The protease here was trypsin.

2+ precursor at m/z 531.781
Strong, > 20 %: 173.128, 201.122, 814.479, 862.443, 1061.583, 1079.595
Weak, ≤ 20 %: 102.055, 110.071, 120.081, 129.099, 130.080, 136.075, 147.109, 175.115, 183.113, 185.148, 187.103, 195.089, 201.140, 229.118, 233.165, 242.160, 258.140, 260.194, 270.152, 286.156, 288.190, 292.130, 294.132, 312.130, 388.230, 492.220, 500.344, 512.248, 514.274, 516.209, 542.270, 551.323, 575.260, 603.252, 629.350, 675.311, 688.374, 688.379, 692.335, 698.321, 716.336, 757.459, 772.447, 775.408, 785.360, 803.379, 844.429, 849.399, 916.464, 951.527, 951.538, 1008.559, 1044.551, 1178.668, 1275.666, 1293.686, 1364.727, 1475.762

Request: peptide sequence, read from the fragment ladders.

Precursor neutral mass is 1061.547 Da (m/z 531.781, charge state 2+).

From a start of water plus a proton (19.018), the y ions read from the C-terminal end:
y2 260.194: +241.176 = a gap that could be K + L/I
y4 551.323: +291.129 = a gap that could be Q + Y
y5 688.379: +137.056 = H
y6 775.408: +87.029 = S
y7 862.443: +87.035 = S
Beyond the last y ion, up to the whole peptide (MH+): 200.11 = a gap that could be L/I + S, or T + V

b ions read from the N-terminal end; the starting point is a proton (1.007):
b2 201.122: +200.115 = a gap that could be L/I + S, or T + V
b? 512.248: +311.126 = an unassigned stretch
b? 675.311: +163.063 = Y
b? 803.379: +128.068 = Q
b? 916.464: +113.085 = L/I
From the final b ion to the full peptide (MH+, water subtracted): 128.08 = K

From these steps alone: [gap 200.115]SSHYQLK. Each L may be isoleucine.

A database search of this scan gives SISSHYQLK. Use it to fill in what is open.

- SI: calculated 200.116, observed 200.115
Peptide mass: 1061.551 Da (calculated).

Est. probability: 99%
Fragment assignments: a2 at 173.128; y7 at 862.443; b2 at 201.122; immonium H at 110.071; y4 at 551.323; b7 at 803.379; y6 at 775.408; y5 at 688.379; int. SSH at 312.130; y2 at 260.194; immonium Y at 136.075; y7-H2O at 844.429; b2-H2O at 183.113; int. YQ at 292.130; b6 at 675.311; int. HYQL at 542.270; b7-H2O at 785.360; b5 at 512.248; b8 at 916.464